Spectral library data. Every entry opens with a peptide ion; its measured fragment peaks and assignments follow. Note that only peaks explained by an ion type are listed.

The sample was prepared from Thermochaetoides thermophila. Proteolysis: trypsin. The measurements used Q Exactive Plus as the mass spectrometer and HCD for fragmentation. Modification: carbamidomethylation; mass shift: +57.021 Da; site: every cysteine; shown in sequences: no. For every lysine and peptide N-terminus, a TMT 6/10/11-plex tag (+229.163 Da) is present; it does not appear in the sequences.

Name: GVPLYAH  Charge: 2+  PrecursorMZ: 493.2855
110.07	36	imm. H
136.08	27	imm. Y
156.08	100	y1
183.15	2	internal PL-CO
209.10	8	y2-H2O
211.14	3	internal PL
227.11	26	y2
230.17	6	cleaved tag
287.19	9	b1
358.26	20	a2
374.21	3	internal PLY
386.26	66	b2
390.18	4	y3
445.24	2	internal PLYA
483.31	9	b3
568.40	20	a4
596.40	76	b4
600.31	4	y5
731.46	26	a5
759.46	50	b5
802.50	6	a6
830.50	23	b6
P(correct): 98%